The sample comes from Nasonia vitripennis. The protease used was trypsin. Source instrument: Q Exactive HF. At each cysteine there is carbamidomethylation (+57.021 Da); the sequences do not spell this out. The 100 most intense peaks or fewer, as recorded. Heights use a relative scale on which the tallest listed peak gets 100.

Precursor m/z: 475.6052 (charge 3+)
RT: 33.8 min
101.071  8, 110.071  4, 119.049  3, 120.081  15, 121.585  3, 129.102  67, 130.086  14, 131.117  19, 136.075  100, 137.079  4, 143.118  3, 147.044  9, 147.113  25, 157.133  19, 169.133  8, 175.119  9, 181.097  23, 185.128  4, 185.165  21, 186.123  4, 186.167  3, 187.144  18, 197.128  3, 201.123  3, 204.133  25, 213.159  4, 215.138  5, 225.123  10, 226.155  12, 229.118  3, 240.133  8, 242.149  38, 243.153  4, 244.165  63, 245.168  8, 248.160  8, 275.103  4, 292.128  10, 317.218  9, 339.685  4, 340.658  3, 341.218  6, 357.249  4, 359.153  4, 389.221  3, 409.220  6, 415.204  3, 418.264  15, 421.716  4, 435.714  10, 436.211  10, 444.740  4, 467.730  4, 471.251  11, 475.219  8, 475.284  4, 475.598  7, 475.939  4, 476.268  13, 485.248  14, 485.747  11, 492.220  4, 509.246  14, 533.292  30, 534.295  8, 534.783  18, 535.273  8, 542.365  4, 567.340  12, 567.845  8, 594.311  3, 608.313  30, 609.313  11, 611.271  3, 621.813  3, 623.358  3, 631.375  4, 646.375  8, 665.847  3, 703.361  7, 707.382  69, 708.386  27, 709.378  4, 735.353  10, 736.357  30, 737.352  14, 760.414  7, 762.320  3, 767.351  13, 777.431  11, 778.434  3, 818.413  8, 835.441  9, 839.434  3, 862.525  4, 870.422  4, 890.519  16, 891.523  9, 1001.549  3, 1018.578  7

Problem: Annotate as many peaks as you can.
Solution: 147.11 y1+, 244.17 y2+, 357.25 y3+, 567.34 y10++, 631.38 y11++, 292.13 b2+, 870.42 b7+, 435.71 b7++, 485.25 b8++, 534.78 b9++, 129.10 y1-H2O+, 130.09 y1-NH3+, 226.16 y2-H2O+, 275.10 b2-NH3+, 101.07 imm Q, 110.07 imm H, 136.08 imm Y, 137.08 imm Y iso1, 245.17 y2+ iso1, 436.21 b7++ iso1, 485.75 b8++ iso1, 567.85 y10++ iso1

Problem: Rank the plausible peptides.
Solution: {"YQLDRGHVVIPK": "confident"}
Probable co-eluting peptide: QKFNM[+15.9949]NLDTLGK (3+, m/z 475.58): 204.13 y2+, 317.22 y3+, 418.26 y4+, 533.29 y5+, 646.38 y6+, 760.41 y7+